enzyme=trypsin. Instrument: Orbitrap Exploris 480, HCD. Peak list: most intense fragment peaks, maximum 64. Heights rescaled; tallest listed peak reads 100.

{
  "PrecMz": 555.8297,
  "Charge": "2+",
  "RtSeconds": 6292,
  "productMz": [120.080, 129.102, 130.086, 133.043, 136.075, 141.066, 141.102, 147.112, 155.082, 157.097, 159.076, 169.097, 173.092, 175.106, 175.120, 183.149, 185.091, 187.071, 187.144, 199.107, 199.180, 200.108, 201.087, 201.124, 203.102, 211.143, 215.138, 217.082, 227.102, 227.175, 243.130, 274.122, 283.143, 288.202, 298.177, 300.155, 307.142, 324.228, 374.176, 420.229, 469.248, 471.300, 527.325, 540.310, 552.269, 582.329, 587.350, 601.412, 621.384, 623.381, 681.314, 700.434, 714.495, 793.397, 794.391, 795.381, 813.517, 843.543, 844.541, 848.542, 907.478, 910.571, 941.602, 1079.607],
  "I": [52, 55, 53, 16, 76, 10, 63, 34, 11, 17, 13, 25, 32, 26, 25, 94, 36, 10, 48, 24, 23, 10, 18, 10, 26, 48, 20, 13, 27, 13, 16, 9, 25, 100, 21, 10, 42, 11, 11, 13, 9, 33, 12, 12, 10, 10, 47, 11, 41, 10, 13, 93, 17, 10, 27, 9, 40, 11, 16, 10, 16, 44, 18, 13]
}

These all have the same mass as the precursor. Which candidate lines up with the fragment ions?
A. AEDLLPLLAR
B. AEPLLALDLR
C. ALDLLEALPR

Answer: B
Matched b and y ions stand at 3 for A, 7 for B and 2 for C.

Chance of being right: 0.99
Peak assignments:
288.20 y2+
700.43 y6+
587.35 y5+
910.57 y8+
813.52 y7+
173.09 a2+
175.12 y1+
201.09 b2+
324.23 int. PLL
300.16 int. ALD